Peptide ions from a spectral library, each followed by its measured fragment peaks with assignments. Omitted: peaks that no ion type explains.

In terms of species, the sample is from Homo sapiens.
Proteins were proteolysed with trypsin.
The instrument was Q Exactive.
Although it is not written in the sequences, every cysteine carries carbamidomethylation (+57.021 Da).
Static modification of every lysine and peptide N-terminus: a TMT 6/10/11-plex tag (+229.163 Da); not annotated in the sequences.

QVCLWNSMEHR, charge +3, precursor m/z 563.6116
(104.0530, 26) "imm(M)"; (110.0714, 317) "imm(H)";
(133.0431, 245) "imm(C(cam))"; (158.0926, 56) "y1-NH3";
(159.0917, 999) "imm(W)"; (175.1190, 370) "y1";
(202.0823, 37) "internal NS"; (230.1703, 223) "intact tag";
(249.0982, 78) "internal EH-H2O"; (267.1088, 57) "internal EH";
(278.1237, 26) "y4-NH3++"; (294.1669, 20) "y2-H2O";
(295.1512, 106) "y2-NH3"; (312.1777, 340) "y2";
(330.2336, 125) "a1"; (358.2287, 648) "b1";
(423.2108, 22) "y3-H2O"; (429.3020, 100) "a2";
(441.2205, 92) "y3"; (457.2971, 554) "b2";
(572.2612, 74) "y4"; (589.3332, 205) "a3";
(617.3281, 719) "b3"; (659.2926, 186) "y5";
(702.4160, 148) "a4"; (730.4114, 268) "b4";
(755.3216, 21) "y6-H2O"; (756.3105, 118) "y6-NH3";
(773.3351, 286) "y6"; (888.4957, 27) "a5";
(916.4883, 47) "b5"; (942.3881, 38) "y7-NH3";
(959.4141, 78) "y7"
Reliability: 99%

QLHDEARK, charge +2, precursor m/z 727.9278
(110.0712, 106) "imm(H)"; (112.0871, 36) "imm(R-NH3)";
(230.1700, 999) "intact tag"; (251.1496, 78) "internal LH";
(253.0921, 56) "internal HD"; (330.2335, 485) "a1";
(358.2286, 847) "b1"; (366.7322, 79) "y4++";
(376.2753, 490) "y1"; (443.3197, 81) "a2";
(471.3128, 269) "b2"; (515.3492, 65) "y2-NH3";
(580.3764, 87) "a3"; (586.3870, 155) "y3-NH3";
(603.4134, 213) "y3"; (715.4283, 244) "y4-NH3";
(719.4124, 217) "precursor-NH3++"; (723.3970, 326) "b4";
(732.4567, 342) "y4"; (852.4387, 139) "b5";
(967.5207, 82) "y6-NH3"; (984.5435, 121) "y6"
Reliability: 98%

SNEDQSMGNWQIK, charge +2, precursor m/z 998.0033
(104.0528, 34) "imm(M)"; (159.0917, 167) "imm(W)";
(230.1701, 999) "intact tag"; (289.2070, 87) "a1";
(315.1447, 31) "internal WQ"; (317.2018, 163) "b1";
(376.2757, 689) "y1"; (403.2525, 56) "a2";
(431.2444, 137) "b2"; (489.3594, 352) "y2";
(532.2922, 126) "a3"; (560.2876, 168) "b3";
(600.3924, 83) "y3-NH3"; (617.4183, 194) "y3";
(657.3048, 29) "b4-H2O"; (675.3153, 752) "b4";
(775.3778, 64) "a5"; (803.3715, 215) "b5";
(803.5016, 126) "y4"; (862.4092, 69) "a6";
(872.3911, 65) "b6-H2O"; (890.4050, 213) "b6";
(917.5408, 55) "y5"; (957.5273, 30) "y6-NH3";
(974.5628, 138) "y6"; (989.0054, 42) "precursor-H2O++";
(993.4509, 55) "a7"; (1003.4398, 29) "b7-H2O";
(1021.4484, 100) "b7"; (1078.4609, 90) "b8";
(1105.6107, 74) "y7"; (1303.6615, 59) "y9-NH3";
(1320.6920, 95) "y9"; (1350.5946, 56) "a10";
(1378.5967, 68) "b10"; (1435.7172, 29) "y10";
(1489.6196, 35) "b11-NH3"; (1506.6486, 108) "b11";
(1619.7360, 39) "b12"
Reliability: 99%

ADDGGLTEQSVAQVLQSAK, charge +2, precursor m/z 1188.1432
(200.1033, 61) "internal AQ"; (230.0768, 50) "internal DGG";
(230.1699, 989) "intact tag"; (258.1065, 49) "internal EQ";
(273.2123, 152) "a1"; (299.1714, 146) "internal VAQ";
(301.2073, 145) "b1"; (376.2756, 459) "y1";
(386.2042, 81) "internal QSVA"; (398.2397, 73) "internal VAQV";
(416.2339, 534) "b2"; (447.3118, 381) "y2";
(531.2607, 999) "b3"; (534.3445, 491) "y3";
(588.2830, 102) "b4"; (617.3086, 117) "a5";
(645.3038, 412) "b5"; (662.4035, 326) "y4";
(730.3938, 334) "a6"; (758.3888, 519) "b6";
(775.4865, 314) "y5"; (841.4280, 212) "b7-H2O";
(859.4368, 209) "b7"; (874.5544, 84) "y6";
(960.4801, 70) "a8"; (970.4659, 107) "b8-H2O";
(988.4792, 400) "b8"; (1002.6088, 113) "y7";
(1073.6617, 92) "y8"; (1116.5380, 238) "b9";
(1185.5627, 161) "b10-H2O"; (1203.5692, 217) "b10";
(1373.6769, 108) "b12"
Reliability: 99%